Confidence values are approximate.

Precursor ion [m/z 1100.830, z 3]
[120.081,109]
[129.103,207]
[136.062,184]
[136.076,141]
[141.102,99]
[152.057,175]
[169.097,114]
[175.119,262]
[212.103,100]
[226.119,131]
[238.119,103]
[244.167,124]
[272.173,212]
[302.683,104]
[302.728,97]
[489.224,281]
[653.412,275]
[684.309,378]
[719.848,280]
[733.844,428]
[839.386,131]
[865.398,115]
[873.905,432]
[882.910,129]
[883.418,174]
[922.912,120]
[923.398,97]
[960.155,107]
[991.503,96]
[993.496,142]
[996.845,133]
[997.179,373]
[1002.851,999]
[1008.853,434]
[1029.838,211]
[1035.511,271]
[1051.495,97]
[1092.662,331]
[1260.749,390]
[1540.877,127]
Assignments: 129.103 = y1-H2O+; 244.167 = y2+; 489.224 = b4+; 653.412 = y6+; 1092.662 = y11+; 1260.749 = y13+; 1540.877 = y16-H3PO4+
Proposed peptide: NSMRPATES(ph)REGS(ph)VPNS(ph)PAPSAALPVGRPK
Confidence: 25%
Lower-ranked matches: NSMRPAT(ph)ESREGS(ph)VPNS(ph)PAPSAALPVGRPK (confidence 15%); NSMRPAT(ph)ES(ph)REGSVPNS(ph)PAPSAALPVGRPK (confidence 10%)
The fragments leave the site open.

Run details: Organism(s): Neurospora crassa. Sample details: strain: FGSC 2489; genotype: wild type; medium: Vogel's salts, pre-grown on 2% sucrose; treatment: D-xylose; dose: 2 mM; time: 2 minute; extract: IMAC phosphopeptide enrichment. Protease for the digest: trypsin. The instrument was Q Exactive.